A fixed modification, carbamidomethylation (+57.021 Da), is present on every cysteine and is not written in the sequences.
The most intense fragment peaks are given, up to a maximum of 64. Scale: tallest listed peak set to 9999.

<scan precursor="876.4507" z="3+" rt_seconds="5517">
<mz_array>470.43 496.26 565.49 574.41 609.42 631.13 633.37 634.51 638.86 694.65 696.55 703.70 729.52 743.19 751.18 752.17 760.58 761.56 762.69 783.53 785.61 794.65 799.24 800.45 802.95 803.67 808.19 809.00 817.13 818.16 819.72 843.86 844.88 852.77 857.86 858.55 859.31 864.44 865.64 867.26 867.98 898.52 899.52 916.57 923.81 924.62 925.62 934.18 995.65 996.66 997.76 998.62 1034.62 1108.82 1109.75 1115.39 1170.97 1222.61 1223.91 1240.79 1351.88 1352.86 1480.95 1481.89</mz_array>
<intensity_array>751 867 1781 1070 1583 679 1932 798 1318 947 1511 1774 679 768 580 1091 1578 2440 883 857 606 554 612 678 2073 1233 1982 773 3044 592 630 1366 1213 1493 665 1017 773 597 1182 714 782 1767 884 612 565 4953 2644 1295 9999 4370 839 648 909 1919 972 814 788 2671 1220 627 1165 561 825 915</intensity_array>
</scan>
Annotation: 470.43 is y4, 633.37 is y5 +Y, 761.56 is y6 +Q, 924.62 is y7 +Y, 995.65 is y8 +A, 1108.82 is y9 +I, 1351.88 is y11 +EN, 1480.95 is y12 +E, 865.64 is y14++ +K[+8.0142]L, 496.26 is b4, 609.42 is b5 +L, 696.55 is b6 +S, 783.53 is b7 +S, 898.52 is b8 +D, 1034.62 is b9 +K[+8.0142], 574.41 is b10++ +L, 703.70 is b12++ +EE, 760.58 is b13++ +N, 817.13 is b14++ +I, 852.77 is b15++ +A, 934.18 is b16++ +Y, 1115.39 is b19++ +QYA, 694.65 is b12-H2O++, 808.19 is b14-H2O++, 1222.61 is b21++ or y10, 634.51 is y5 M+1, 762.69 is y6 M+1, 899.52 is b8 M+1, 925.62 is y7 M+1, 996.66 is y8 M+1, 1109.75 is y9 M+1, 1352.86 is y11 M+1, 1481.89 is y12 M+1
Best candidate: AR[+10.0083]EELSSDK[+8.0142]LEENIAYQYATIR[+10.0083]
How sure: secure, 99%
Formula: C94[13C]18H179N21[15N]10O40
Calculated mass: 2626.3233 Da
Precursor mass error: +2.7 ppm
Share of listed intensity explained: 69%
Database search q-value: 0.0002
Protein: Glucose-6-phosphate isomerase (pgi, A6QFH3)
Protein's organism: Staphylococcus aureus
Order not fixed by the main ion series: A1-E4, T20-R22

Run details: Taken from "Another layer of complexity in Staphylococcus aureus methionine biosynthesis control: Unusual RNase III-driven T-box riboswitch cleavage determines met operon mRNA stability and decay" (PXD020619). Derived from Staphylococcus aureus subsp. aureus str. Newman. Proteolysis: trypsin. Fragmentation: CID. Fragment tolerance: 0.5 m/z.